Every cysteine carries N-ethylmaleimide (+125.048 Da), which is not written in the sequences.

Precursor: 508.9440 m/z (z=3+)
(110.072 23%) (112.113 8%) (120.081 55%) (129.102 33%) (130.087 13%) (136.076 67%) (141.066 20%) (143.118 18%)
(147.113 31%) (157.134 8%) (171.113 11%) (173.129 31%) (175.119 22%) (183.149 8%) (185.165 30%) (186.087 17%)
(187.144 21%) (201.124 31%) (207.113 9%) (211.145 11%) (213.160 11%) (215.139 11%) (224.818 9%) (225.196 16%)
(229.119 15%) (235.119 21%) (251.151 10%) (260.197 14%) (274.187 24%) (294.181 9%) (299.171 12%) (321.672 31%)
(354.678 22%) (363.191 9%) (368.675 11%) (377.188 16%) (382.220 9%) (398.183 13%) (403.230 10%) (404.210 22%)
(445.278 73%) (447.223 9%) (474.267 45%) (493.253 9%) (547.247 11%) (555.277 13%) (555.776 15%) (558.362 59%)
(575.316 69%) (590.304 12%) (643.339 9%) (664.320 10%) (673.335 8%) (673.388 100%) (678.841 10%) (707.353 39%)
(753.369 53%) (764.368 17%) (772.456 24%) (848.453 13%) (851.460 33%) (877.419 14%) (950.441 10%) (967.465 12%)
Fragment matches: 147.113 y1; 260.197 y2; 445.278 y4; 558.362 y5; 673.388 y6; 772.456 y7; 398.183 b3; 753.369 b7; 377.188 b7^2; 967.465 b9; 129.102 y1-18; 130.087 y1-17; 493.253 b4-18; 368.675 b7-17^2; 950.441 b9-17; 299.171 int(IGQ); 590.304 int(PHLGGQ); 110.072 H immonium; 136.076 Y immonium
Candidate peptides: {"YPHLGGQVDIGQLK": 0.99}
Modified residues: none; Theoretical neutral mass: 1523.8096 Da; Explained intensity: 41%; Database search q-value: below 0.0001; Protein match: Mediator of RNA polymerase II transcription subunit 12 (kto, Q9VW47); Residues: 1190-1203; Observed mass: 1523.810 Da; Order taken from the database: Y1-H3, L4-Q7, G11-Q12

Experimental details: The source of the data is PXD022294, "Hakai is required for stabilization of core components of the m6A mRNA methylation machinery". The sample analysed here came from Drosophila melanogaster. For digestion, trypsin was used. Precursors were fragmented using HCD; instrument: Q Exactive Plus.